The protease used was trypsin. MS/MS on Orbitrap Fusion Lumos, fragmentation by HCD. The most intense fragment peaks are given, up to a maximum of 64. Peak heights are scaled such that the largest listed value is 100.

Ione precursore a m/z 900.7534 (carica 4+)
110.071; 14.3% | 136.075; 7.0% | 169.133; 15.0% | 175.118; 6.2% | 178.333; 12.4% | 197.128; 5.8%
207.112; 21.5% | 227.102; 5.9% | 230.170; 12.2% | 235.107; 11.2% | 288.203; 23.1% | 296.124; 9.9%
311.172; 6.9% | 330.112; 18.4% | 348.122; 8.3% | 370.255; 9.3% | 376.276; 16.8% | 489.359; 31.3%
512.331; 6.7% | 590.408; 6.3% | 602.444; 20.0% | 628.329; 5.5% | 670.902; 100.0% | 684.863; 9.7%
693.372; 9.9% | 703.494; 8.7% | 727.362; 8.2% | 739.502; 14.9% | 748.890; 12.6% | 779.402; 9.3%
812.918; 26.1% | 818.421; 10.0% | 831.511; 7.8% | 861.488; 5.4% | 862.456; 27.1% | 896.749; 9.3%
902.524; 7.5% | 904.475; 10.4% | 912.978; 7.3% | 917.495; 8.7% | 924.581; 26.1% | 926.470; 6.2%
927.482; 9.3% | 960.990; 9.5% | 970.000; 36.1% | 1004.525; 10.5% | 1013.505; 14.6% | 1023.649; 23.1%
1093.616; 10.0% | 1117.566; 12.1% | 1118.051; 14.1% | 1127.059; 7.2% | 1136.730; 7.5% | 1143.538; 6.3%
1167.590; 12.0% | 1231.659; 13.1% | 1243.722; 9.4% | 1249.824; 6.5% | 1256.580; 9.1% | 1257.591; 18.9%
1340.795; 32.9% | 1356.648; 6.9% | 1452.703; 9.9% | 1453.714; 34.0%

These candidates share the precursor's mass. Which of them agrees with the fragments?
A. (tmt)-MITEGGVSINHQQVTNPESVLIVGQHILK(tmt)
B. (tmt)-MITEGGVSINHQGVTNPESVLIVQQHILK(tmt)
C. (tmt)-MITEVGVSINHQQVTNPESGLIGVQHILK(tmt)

(tmt)-MITEGGVSINHQQVTNPESVLIVGQHILK(tmt), listed as A.

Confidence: 99%
Fragment annotation: 110.07: imm H; 227.10: int. PE; 230.17: tag ion; 370.26: y4(2+); 376.28: y1; 489.36: y2; 512.33: y7(2+); 602.44: y3; 684.86: b11(2+); 739.50: y4; 748.89: b12(2+); 812.92: b13(2+); 818.42: b6; 831.51: y13(2+); 862.46: b14(2+); 912.98: b15(2+); 917.50: b7; 924.58: y6; 960.99: b16-H2O(2+); 970.00: b16(2+); 1004.53: b8; 1023.65: y7; 1117.57: b19-H2O(2+); 1118.05: b19-NH3(2+); 1136.73: y8; 1167.59: b20-NH3(2+); 1231.66: b10; 1249.82: y9